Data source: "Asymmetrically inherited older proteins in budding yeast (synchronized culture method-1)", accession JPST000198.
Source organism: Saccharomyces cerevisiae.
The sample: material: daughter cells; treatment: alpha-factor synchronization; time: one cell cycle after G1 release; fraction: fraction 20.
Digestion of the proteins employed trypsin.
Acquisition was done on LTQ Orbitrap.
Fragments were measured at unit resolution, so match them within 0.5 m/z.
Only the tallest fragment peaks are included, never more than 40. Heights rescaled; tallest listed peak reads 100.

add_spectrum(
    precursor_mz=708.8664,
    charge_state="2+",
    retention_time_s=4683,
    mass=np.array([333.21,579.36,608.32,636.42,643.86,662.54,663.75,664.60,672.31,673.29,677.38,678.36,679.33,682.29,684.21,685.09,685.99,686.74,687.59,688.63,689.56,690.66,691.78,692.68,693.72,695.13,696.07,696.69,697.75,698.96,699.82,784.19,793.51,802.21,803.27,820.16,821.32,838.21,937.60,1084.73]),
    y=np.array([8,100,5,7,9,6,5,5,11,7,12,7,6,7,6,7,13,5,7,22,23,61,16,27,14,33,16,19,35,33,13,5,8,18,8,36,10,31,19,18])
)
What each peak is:
- b3, 333.21
- y5, 579.36
- y11^2, 608.32
- y6, 692.68
- y6+i, 693.72
- y7, 793.51
- b8, 838.21
- y9, 937.60
- y10, 1084.73
Likeliest peptide: NSMFGSTIPSTLR[Label:13C(6)] [near certain, 99%]
PTMs: a heavy SILAC label on R13
Elemental formula: C54[13C]6H99N17O20S
Mass error: +0.6 ppm
Cleavages seen: 6 of 12
Protein match: Anaphase-promoting complex subunit CDC16 (CDC16, P09798)
Residues: 147-159
Protein's organism: Saccharomyces cerevisiae
Precursor neutral mass: 1415.718 Da